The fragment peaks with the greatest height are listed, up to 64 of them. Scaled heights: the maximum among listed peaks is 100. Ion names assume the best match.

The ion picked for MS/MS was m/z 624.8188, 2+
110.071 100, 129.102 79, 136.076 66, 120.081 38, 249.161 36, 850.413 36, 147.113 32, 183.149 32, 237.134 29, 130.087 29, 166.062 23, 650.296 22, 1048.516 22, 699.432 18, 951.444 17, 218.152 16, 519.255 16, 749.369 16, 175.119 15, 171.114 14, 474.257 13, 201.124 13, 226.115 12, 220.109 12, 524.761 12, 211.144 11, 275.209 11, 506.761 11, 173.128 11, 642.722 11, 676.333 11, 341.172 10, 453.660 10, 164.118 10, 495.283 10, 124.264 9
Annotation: 175.119: y1+; 519.255: y5+; 650.296: y6+; 749.369: y7+; 850.413: y8+; 1048.516: y10+; 524.761: y10++; 201.124: b2+; 173.128: a2+
Ranked matches: {"LSPTTVMSEGAR": "99%"}
PTMs: none; Monoisotopic mass: 1247.6180 Da; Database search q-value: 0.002; From protein: Flavin reductase (NADPH) (BLVRB, P30043); Location: 81-92; Species: Homo sapiens; Residues whose order the peaks leave open: L1-S2, P3-T4, S8-A11

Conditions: Source species: Homo sapiens. Proteins adsorbed to used hemodialysis filter membranes from end-stage renal disease patients were eluted with a chaotropic buffer and characterised by shotgun proteomics to define a core membrane-bound proteome. The design covers inter-patient variability (one dialyzer per patient, helixone versus standard polysulfone membranes) and intra-patient stability (four dialyzers of one patient over 10 days). The sample: material: hemodialysis membrane eluate; clinical group: end stage renal disease; treatment: hemodialysis; extract: chaotropic buffer elution; time: day 9; method: Orbitrap Exploris 480 with FAIMS. Proteins were subjected to digestion with trypsin. Fragmentation was done with HCD.